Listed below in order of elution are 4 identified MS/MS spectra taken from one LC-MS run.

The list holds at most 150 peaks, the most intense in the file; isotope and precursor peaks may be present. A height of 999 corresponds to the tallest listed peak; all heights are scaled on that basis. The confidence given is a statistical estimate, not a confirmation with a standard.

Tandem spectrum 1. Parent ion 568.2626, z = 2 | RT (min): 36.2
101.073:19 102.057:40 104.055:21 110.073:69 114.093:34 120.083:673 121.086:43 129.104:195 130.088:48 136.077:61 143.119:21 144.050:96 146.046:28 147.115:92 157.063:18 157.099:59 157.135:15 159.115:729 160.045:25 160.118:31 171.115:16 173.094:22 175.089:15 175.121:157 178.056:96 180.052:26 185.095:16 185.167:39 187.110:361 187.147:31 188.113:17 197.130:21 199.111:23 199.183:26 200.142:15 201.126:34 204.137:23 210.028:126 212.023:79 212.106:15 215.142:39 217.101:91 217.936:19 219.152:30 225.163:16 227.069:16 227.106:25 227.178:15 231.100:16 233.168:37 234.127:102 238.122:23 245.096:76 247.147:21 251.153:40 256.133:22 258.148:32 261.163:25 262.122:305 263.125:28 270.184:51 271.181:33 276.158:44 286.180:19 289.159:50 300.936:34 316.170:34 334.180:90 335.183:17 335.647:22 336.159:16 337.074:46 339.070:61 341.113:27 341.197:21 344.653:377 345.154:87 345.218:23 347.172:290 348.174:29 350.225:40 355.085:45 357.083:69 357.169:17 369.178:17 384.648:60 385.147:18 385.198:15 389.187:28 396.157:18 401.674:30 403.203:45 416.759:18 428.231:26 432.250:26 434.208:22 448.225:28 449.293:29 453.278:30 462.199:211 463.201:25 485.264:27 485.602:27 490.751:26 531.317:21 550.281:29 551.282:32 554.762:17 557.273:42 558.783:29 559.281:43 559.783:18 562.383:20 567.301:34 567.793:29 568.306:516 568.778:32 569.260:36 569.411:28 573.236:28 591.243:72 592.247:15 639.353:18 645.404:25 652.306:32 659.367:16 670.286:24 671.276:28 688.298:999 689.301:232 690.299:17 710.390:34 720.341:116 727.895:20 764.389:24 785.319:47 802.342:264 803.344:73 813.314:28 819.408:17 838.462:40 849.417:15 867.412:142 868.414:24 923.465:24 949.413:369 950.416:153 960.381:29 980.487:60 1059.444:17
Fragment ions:
ion	m/z
y1 +R	175.12
y3 +GD	347.17
y4 +N[+0.9840]	462.20
y5 +E	591.24
y6 +P	688.30
y6^2	344.65
y7 +N	802.34
y7^2	401.67
y8 +F	949.41
b2 +SV	187.11
b3 +F	334.18
b4 +N	448.23
y5-18	573.24
y6-18	670.29
y6-17	671.28
y6-18^2	335.65
y7-17	785.32
b3-18	316.17
a2	159.12
internal PE-28	199.11
internal NP	212.11
internal VF-28	219.15
internal PE	227.11
internal FN-28	234.13
internal VF	247.15
internal FN	262.12
imm. E	102.06
imm. F	120.08
imm. F 13C	121.09
a2 13C	160.12
b2 13C	188.11
internal FN 13C	263.13
b3 13C	335.18
y6^2 13C	345.15
y3 13C	348.17
y4 13C	463.20
y5 13C	592.25
y6 13C	689.30
y6 13C2	690.30
y7 13C	803.34
y8 13C	950.42
Putative peptide: SVFNPEN[+0.9840]GDR, 99%
Molecular formula: C47H70N14O19
Order not fixed by the main ion series: S1-V2, G8-D9

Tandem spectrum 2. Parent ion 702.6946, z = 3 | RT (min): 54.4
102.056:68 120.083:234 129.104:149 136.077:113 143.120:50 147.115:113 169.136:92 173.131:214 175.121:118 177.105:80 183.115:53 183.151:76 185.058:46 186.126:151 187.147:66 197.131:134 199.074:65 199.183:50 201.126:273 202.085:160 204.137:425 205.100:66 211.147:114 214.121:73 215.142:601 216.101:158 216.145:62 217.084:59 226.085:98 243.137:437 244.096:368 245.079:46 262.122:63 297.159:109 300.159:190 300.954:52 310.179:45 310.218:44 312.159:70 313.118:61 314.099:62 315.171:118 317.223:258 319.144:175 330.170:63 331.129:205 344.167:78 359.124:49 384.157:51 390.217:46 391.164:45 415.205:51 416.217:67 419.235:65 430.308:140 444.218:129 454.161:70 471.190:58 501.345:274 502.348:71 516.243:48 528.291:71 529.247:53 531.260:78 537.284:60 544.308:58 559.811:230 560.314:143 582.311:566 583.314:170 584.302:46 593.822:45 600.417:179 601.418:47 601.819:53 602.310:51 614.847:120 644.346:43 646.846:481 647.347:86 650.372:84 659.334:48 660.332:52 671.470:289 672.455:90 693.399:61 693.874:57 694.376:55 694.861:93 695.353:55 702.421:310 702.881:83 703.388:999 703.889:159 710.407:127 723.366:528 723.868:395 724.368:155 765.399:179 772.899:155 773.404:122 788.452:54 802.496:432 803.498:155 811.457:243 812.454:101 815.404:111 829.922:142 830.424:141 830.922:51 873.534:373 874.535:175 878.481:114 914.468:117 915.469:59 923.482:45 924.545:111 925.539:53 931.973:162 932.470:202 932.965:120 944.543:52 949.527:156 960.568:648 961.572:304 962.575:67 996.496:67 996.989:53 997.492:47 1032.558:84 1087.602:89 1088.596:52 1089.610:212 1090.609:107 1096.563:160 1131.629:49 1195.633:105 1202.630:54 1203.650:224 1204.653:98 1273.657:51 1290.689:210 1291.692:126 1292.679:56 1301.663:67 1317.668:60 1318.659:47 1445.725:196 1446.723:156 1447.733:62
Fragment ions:
ion	m/z
y1 +R	175.12
y4 +PFY	582.31
y5 +K	710.41
y6 +T	811.46
y7 +L	924.55
y8 +Y	1087.60
y8^2	544.31
y9 +D	1202.63
y9^2	601.82
y10 +D	1317.67
y10^2	659.33
y11^2 +A	694.86
y12 +G	1445.73
y12^2	723.37
y13^2 +V	772.90
y14^2 +N	829.92
y16^2 +GF	931.97
y17^2 +E	996.50
b2 +IE	243.14
b3 +G	300.16
a2	215.14
internal GAD	244.10
internal GFN	319.14
internal GADD	359.12
imm. E	102.06
imm. F	120.08
imm. Y	136.08
a2 13C	216.15
y4 13C	583.31
y12^2 13C	723.87
y12^2 13C2	724.37
y13^2 13C	773.40
y6 13C	812.45
y14^2 13C	830.42
y14^2 13C2	830.92
y16^2 13C	932.47
y16^2 13C2	932.97
y17^2 13C	996.99
y17^2 13C2	997.49
y8 13C	1088.60
y12 13C	1446.72
y12 13C2	1447.73
Putative peptide: IEGFNVGADDYLTKPFYR with an M+1 precursor, 99%
Molecular formula: C98H141N23O29
Order not fixed by the main ion series: P15-Y17

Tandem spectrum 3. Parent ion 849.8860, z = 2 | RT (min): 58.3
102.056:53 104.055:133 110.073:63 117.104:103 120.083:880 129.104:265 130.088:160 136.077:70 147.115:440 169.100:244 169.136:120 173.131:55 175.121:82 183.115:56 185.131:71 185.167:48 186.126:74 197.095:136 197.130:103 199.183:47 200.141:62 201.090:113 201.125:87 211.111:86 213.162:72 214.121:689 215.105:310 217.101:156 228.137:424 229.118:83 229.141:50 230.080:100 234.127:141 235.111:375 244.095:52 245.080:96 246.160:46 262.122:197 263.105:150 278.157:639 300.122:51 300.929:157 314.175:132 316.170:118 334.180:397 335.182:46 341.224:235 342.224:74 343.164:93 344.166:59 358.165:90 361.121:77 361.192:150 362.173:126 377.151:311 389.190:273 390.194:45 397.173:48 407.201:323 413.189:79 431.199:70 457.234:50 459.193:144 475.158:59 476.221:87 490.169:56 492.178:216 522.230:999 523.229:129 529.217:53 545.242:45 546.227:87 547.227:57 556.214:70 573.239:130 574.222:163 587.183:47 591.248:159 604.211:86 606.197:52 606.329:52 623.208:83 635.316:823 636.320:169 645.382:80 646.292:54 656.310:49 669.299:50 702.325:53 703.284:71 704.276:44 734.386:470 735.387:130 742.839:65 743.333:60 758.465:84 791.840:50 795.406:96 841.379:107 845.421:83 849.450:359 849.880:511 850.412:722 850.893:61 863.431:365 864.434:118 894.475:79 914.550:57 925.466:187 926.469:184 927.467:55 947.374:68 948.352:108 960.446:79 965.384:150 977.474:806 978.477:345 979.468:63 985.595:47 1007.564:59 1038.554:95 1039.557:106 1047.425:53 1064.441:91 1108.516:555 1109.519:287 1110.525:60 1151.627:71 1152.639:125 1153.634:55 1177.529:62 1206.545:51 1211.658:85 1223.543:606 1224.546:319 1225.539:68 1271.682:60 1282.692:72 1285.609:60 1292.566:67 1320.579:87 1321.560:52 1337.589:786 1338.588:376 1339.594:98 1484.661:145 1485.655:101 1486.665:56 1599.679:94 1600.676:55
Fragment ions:
ion	m/z
y1 +K	147.12
y2 +M	278.16
y3 +E	407.20
y4 +D	522.23
y5 +I	635.32
y6 +V	734.39
y7 +E	863.43
y8 +N	977.47
y9 +M	1108.52
y10 +D	1223.54
y11 +N	1337.59
y11^2	669.30
y12 +F	1484.66
y12^2	742.84
y13 +N[+0.9840]	1599.68
b2 +VN[+0.9840]	215.11
b3 +F	362.17
b4 +N	476.22
b5 +D	591.25
b8 +MNE	965.38
b9 +V	1064.44
b10 +I	1177.53
b11 +D	1292.57
y1-18	129.10
y1-17	130.09
y3-18	389.19
y7-18	845.42
y8-17	960.45
y13-17^2	791.84
b2-18	197.10
b4-17	459.19
b5-18	573.24
b5-17	574.22
b6-18	704.28
b8-18	947.37
b8-17	948.35
b9-17	1047.43
a3	334.18
precursor^2	849.88
internal VI-28	185.17
internal VI	213.16
internal ND	230.08
internal FN-28	234.13
internal N[+0.9840]F-28	235.11
internal NE	244.10
internal DE	245.08
internal FN	262.12
internal N[+0.9840]F	263.11
internal NEV	343.16
internal IDE	358.17
internal NDM	361.12
internal N[+0.9840]FN	377.15
internal EVID	457.23
internal DMNE	490.17
internal N[+0.9840]FND	492.18
imm. E	102.06
imm. M	104.06
imm. F	120.08
a3 13C	335.18
y3-18 13C	390.19
y4 13C	523.23
y5 13C	636.32
y6 13C	735.39
y7 13C	864.43
y8 13C	978.48
y9 13C	1109.52
y9 13C2	1110.53
y10 13C	1224.55
y10 13C2	1225.54
y11 13C	1338.59
y11 13C2	1339.59
y12 13C	1485.66
y12 13C2	1486.67
y13 13C	1600.68
Putative peptide: VN[+0.9840]FNDMNEVIDEMK, 95%
Molecular formula: C71H111N17O27S2
Order not fixed by the main ion series: none

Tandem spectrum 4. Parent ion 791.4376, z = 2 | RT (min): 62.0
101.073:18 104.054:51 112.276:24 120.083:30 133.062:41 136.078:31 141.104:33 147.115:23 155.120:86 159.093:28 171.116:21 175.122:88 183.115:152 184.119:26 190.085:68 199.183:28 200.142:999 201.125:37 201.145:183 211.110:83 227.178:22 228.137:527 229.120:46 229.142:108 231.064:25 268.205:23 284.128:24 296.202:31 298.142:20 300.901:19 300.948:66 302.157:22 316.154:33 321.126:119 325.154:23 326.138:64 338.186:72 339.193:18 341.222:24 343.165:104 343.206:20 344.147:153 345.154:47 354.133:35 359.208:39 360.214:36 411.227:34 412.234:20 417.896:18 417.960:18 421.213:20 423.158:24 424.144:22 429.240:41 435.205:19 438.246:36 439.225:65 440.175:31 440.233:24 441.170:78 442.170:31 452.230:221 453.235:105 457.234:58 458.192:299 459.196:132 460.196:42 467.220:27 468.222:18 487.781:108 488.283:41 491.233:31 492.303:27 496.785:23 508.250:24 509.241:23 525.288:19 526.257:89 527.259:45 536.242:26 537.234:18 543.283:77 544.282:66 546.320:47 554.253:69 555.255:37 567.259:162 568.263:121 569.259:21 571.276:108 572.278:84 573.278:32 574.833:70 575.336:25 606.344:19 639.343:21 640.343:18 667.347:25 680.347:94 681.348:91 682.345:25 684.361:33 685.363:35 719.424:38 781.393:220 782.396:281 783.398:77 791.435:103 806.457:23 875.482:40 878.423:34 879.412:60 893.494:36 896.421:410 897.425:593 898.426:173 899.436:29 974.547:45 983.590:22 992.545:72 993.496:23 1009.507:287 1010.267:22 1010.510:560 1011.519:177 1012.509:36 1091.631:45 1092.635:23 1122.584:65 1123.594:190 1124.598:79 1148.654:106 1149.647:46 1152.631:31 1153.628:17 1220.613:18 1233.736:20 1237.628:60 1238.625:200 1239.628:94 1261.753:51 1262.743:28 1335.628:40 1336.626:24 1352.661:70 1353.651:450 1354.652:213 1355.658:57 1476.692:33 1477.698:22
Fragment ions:
ion	m/z
y1 +N	133.06
y2 +G	190.09
y3 +M	321.13
y5 +GL	491.23
b5	492.30
b6 +N	606.34
b7 +L	719.42
b8 +S	806.46
b9 +S	893.49
b10^2 +V	496.79
b11 +V	1091.63
b11^2	546.32
b12 +G	1148.65
b12^2	574.83
b9-18	875.48
b9-18^2	438.25
b10-18	974.55
b10-18^2	487.78
precursor^2	791.44
imm. M	104.05
b10-18^2 13C	488.28
b12^2 13C	575.34
b11 13C	1092.64
Putative peptide: HGAIINLSSVVGLMGN, 90%
Molecular formula: C68H116N20O21S
Order not fixed by the main ion series: H1-I5

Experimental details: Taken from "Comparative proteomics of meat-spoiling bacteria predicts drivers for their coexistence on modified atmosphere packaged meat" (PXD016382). Conditions of this sample: material: bacterial cells; medium: meat simulation medium; time: exponential growth phase. Digestion: trypsin. The instrument was Q Exactive HF-X, and the fragmentation method was HCD.